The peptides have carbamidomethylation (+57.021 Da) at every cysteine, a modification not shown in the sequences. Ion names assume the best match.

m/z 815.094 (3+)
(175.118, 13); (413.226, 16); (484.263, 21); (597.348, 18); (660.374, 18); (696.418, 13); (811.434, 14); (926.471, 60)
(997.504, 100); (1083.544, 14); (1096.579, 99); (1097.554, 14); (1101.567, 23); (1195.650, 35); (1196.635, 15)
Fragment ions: y1 at 175.118; y3 at 413.226; y4 at 484.263; y5 at 597.348; y6 at 696.418; y7 at 811.434; y8 at 926.471; y9 at 997.504; y10 at 1096.579; y11 at 1195.650; b6 at 660.374; b10 at 1101.567; b10-H2O at 1083.544
Proposed sequence: KVLGFDPEQSFVVADDVIAHTR
Match confidence: 0.99
Mods: none; Formula: C110H171N29O34; Intensity explained: 94%; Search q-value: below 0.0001; Stretches of unproven order: K1-D6, P7-S10, H20-T21

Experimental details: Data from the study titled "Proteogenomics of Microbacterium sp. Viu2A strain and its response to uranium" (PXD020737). This sample is of Microbacterium sp. origin. Proteins separated briefly by SDS-PAGE, excised as polyacrylamide bands, trypsin-digested; peptides analysed by nanoLC-MS/MS on a Q Exactive HF with a 180-min gradient. Recorded for this sample: strain: Viu2A. enzyme=trypsin. The peptides were measured on Q Exactive HF.